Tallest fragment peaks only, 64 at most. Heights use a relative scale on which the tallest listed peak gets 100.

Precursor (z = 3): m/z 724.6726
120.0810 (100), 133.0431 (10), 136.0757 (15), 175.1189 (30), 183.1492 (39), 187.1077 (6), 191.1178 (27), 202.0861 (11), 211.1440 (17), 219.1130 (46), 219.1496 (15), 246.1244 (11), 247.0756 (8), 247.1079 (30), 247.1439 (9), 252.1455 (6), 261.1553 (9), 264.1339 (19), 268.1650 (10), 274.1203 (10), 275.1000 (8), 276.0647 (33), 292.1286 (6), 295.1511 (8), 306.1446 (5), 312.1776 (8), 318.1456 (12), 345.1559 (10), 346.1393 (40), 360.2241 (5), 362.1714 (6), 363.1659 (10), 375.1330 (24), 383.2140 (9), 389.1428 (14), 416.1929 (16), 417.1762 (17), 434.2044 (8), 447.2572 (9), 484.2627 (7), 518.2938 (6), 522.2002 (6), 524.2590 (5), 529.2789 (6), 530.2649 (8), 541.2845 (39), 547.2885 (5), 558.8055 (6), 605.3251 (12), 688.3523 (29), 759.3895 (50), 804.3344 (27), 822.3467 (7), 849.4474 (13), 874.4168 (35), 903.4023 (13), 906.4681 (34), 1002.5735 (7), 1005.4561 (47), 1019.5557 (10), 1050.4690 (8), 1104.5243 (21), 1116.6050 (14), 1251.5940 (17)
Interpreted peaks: 120.0810 Imm-F | 133.0431 Imm-C(cam) | 136.0757 Imm-Y | 175.1189 y1+ | 219.1496 internal-VF-CO | 247.0756 internal-MD | 247.1439 internal-VF | 264.1339 a2+ | 274.1203 b2-H2O+ | 275.1000 b2-NH3+ | 276.0647 internal-C[Carbamidomethyl]D | 292.1286 b2+ | 295.1511 y2-NH3+ | 306.1446 internal-YAA | 312.1776 y2+ | 345.1559 b3-H2O+ | 346.1393 b3-NH3+ | 362.1714 internal-DVF | 363.1659 b3+ | 375.1330 internal-C[Carbamidomethyl]DV | 383.2140 y3+ | 416.1929 b4-H2O+ | 417.1762 b4-NH3+ | 434.2044 b4+ | 484.2627 y4+ | 522.2002 internal-C[Carbamidomethyl]DVF | 524.2590 y5-NH3+ | 529.2789 b5-H2O+ | 530.2649 b5-NH3+ | 541.2845 y5+ | 547.2885 b5+ | 688.3523 y6+ | 759.3895 y7+ | 804.3344 b7-H2O+ | 822.3467 b7+ | 874.4168 y8+ | 903.4023 b8-H2O+ | 1005.4561 y9+ | 1050.4690 b9-H2O+ | 1104.5243 y10+ | 1251.5940 y11+
Peptide: QYAALC[Carbamidomethyl]DVFVMDAFGTAHR - 0.99
Mods: carbamidomethylation on C6; Theoretical neutral mass: 2170.9928 Da; Share of listed intensity explained: 68%; Bonds covered: 16 of 18; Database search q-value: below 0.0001; Protein: Phosphoglycerate kinase (pgk, B4EUH8); Residues: 128-146; Organism: Proteus mirabilis
Likely co-fragmented peptide: FALPLGPFSASVGGK (2+), giving 219.1130 b2+ | 261.1553 y3+ | 360.2241 y4+ | 447.2572 y5+ | 518.2938 y6+ | 605.3251 y7+ | 849.4474 y9+ | 906.4681 y10+ | 1019.5557 y11+ | 1116.6050 y12+

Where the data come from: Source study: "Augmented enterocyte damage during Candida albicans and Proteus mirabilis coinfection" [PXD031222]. The study's record names Candida albicans and Proteus mirabilis HI4320. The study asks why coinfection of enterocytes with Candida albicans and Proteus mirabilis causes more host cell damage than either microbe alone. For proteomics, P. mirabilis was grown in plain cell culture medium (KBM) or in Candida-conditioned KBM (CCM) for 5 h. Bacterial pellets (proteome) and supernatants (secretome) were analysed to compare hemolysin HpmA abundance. Recorded for this sample: strain: HI4320; medium: KBM cell culture medium; treatment: none (unconditioned medium); time: 5 h. The digestion used trypsin. Instrument of acquisition: Q Exactive HF.